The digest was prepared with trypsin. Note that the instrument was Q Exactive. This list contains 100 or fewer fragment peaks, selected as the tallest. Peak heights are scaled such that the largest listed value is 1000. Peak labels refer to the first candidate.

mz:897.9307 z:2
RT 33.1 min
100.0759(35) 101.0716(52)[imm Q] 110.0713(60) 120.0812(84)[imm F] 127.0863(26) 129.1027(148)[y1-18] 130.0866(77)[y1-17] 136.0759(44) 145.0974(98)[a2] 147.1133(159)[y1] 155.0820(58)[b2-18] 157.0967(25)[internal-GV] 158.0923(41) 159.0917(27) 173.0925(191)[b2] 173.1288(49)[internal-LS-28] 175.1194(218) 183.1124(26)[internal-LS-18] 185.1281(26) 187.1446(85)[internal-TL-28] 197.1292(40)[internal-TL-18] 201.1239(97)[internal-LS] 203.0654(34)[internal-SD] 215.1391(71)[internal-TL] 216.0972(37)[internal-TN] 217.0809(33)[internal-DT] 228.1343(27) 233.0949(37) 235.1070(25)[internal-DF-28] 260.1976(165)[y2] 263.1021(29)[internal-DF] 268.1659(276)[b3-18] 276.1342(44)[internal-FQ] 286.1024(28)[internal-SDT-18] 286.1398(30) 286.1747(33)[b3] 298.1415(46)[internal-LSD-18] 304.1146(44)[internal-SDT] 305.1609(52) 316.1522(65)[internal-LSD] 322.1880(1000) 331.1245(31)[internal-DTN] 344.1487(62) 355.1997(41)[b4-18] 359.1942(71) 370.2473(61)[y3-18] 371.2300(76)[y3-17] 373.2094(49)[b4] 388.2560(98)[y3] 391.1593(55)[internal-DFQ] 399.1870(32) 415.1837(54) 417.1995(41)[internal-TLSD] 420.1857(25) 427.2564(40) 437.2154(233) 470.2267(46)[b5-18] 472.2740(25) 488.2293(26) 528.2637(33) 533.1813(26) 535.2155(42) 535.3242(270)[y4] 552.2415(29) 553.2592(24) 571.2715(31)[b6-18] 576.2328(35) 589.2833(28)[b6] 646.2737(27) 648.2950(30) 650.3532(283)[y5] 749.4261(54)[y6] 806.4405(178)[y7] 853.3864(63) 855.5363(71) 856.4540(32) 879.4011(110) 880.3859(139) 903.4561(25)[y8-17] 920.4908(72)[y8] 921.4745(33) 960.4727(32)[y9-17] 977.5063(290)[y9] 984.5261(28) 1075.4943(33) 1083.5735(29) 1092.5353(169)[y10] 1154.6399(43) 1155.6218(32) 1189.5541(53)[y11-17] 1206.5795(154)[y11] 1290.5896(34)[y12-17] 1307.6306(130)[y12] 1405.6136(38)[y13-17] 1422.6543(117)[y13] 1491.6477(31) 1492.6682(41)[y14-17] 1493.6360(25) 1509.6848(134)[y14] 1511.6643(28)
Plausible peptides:
#1 ATLSDTNDGNGVDFQLK, probability 99%
Chemical formula: C75H119N21O30; Calculated mass: 1793.8432 Da; Precursor error: +2.0 ppm; Intensity explained: 60%; Bond coverage: 15 of 16; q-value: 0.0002; Observed mass: 1793.847 Da